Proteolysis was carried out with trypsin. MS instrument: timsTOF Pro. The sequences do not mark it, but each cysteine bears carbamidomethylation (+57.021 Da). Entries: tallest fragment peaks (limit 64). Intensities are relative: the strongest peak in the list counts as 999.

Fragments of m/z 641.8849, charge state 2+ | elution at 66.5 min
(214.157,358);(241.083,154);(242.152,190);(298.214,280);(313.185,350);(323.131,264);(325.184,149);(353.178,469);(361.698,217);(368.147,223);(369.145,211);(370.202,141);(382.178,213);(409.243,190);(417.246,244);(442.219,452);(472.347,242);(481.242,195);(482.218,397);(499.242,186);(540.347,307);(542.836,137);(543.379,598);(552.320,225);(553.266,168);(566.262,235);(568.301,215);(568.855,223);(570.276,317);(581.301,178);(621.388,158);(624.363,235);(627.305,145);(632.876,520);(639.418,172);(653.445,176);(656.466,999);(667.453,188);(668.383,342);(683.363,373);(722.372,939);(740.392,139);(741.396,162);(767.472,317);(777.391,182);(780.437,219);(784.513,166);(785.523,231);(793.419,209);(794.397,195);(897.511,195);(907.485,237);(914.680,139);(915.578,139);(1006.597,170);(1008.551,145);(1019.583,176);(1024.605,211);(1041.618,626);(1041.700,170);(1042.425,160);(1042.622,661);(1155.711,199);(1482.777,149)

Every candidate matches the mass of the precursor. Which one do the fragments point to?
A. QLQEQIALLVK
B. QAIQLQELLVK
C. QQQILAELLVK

The answer is A. b and y ions matched to peaks: 9 for A, 2 for B and 2 for C.

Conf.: 99%
Peak annotations: 472.347 = y4, 543.379 = y5 +A, 656.466 = y6 +I, 784.513 = y7 +Q, 1041.618 = y9 +QE, 242.152 = b2 +QL, 370.202 = b3 +Q, 499.242 = b4 +E, 627.305 = b5 +Q, 740.392 = b6 +I, 1024.605 = y9-NH3, 568.855 = y10-H2O^2, 353.178 = b3-NH3, 481.242 = b4-H2O, 482.218 = b4-NH3, 722.372 = b6-H2O, 793.419 = b7-H2O, 794.397 = b7-NH3, 907.485 = b8-NH3, 1019.583 = b9-H2O, 214.157 = a2, 632.876 = precursor-H2O^2, 313.185 = internal QIA, 1042.622 = y9 M+1